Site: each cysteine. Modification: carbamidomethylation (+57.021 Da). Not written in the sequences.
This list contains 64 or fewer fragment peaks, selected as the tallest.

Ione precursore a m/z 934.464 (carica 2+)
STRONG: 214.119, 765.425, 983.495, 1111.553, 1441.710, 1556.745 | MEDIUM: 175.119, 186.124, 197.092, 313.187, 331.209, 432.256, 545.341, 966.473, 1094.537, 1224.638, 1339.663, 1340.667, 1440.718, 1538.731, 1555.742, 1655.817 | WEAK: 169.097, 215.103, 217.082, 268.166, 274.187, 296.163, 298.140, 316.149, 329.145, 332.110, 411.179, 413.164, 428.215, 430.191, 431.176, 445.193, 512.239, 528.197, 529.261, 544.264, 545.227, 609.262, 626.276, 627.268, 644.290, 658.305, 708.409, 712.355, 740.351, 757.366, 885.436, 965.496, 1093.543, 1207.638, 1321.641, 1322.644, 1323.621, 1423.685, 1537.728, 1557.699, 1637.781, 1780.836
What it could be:
* VNVDTDLQW(+31.99)GYLTGVR - 0.90
PTMs: dioxidation on W9
Elemental formula: C82H126N22O28
Monoisotopic mass: 1866.9112 Da
Matched intensity: 77%
Bond coverage: 14 of 15
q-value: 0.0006
From protein: Fructose-bisphosphate aldolase (SMACR_08213, A0A8S8ZDL3)
Location: 289-304
Neutral mass: 1866.913 Da
Peak identities: 214.119 [b2], 1111.553 [y9], 983.495 [y8], 765.425 [y7], 1224.638 [y10], 432.256 [y4], 331.209 [y3], 1340.667 [y11+i], 1339.663 [y11], 966.473 [y8-NH3], 1555.742 [y13], 545.341 [y5], 175.119 [y1], 186.124 [a2], 1094.537 [y9-NH3], 313.187 [b3], 197.092 [b2-NH3], 1440.718 [y12], 708.409 [y6], 428.215 [b4], 329.145 [internal NVD], 1423.685 [y12-NH3], 332.110 [internal DTD], 1093.543 [y9-H2O], 217.082 [internal DT], 757.366 [b7], 431.176 [internal VDTD], 644.290 [b6], 445.193 [internal DTDL], 1322.644 [y11-NH3], 215.103 [internal VD], 1537.728 [b13], 316.149 [internal VDT], 627.268 [b6-NH3], 430.191 [internal NVDT], 740.351 [b7-NH3], 529.261 [b5], 626.276 [b6-H2O], 296.163 [b3-NH3], 1321.641 [y11-H2O], 274.187 [y2], 1637.781 [y14-NH3], 298.140 [internal VDT-H2O], 512.239 [b5-NH3], 885.436 [b8]

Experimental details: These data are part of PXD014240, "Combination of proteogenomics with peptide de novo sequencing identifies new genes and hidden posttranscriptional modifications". The sample under study is from Sordaria macrospora. Recorded for this sample: strain: R19027 (wild type); genotype: wild type; genome: PRJNA391581; material: mycelium; time: 7 days; medium: BMM liquid medium; method: trypsin digestion, pH 8. The peptides come from proteins digested with trypsin.